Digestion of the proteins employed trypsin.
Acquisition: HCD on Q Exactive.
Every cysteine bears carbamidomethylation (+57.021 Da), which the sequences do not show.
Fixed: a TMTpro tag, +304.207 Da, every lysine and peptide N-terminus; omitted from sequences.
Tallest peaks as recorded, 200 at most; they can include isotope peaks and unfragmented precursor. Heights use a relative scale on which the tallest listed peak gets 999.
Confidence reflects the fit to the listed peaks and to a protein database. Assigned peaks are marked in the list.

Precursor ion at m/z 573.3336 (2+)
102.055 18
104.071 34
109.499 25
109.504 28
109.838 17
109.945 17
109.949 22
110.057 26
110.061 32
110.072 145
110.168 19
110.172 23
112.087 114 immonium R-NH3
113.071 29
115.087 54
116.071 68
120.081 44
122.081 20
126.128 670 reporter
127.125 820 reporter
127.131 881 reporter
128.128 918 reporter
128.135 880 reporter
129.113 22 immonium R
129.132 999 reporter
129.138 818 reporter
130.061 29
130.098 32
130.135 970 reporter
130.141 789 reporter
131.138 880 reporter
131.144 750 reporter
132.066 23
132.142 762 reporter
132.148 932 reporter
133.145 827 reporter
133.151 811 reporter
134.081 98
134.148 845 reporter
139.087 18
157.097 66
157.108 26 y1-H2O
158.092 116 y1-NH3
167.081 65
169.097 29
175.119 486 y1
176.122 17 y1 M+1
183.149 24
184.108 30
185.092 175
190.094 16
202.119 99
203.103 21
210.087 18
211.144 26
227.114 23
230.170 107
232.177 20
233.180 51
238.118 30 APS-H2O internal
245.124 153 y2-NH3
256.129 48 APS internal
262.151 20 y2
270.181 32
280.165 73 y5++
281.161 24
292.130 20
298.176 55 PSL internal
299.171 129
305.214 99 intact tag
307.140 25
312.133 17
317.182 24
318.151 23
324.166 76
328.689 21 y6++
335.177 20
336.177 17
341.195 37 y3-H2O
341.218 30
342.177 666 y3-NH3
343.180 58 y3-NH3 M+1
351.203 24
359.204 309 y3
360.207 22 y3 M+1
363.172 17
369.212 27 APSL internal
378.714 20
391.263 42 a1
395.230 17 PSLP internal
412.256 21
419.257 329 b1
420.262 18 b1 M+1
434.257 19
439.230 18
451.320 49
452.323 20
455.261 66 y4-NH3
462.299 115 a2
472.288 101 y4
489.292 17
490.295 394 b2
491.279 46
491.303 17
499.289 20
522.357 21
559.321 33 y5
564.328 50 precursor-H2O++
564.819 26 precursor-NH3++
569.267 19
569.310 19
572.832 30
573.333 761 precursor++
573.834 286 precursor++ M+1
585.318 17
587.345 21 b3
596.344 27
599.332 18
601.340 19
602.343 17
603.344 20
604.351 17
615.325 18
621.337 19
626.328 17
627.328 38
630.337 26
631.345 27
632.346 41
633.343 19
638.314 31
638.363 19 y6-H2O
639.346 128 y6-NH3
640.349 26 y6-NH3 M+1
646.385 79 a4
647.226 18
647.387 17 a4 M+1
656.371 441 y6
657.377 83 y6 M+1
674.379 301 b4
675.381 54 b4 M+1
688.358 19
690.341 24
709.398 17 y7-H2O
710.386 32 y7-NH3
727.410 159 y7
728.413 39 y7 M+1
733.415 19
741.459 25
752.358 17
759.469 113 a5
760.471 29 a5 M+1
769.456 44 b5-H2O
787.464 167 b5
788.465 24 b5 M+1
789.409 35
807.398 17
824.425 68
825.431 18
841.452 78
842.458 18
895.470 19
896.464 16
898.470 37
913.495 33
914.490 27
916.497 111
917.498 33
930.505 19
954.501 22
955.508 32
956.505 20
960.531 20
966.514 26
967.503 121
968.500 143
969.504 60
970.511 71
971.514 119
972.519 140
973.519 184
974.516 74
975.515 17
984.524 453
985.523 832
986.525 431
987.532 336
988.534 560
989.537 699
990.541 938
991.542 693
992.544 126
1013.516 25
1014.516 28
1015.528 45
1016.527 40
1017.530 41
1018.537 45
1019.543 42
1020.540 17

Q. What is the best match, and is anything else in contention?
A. NAPSLPSR
Estimated confidence: secure, 99%
Alternative assignments: none close

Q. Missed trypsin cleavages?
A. No missed cleavages.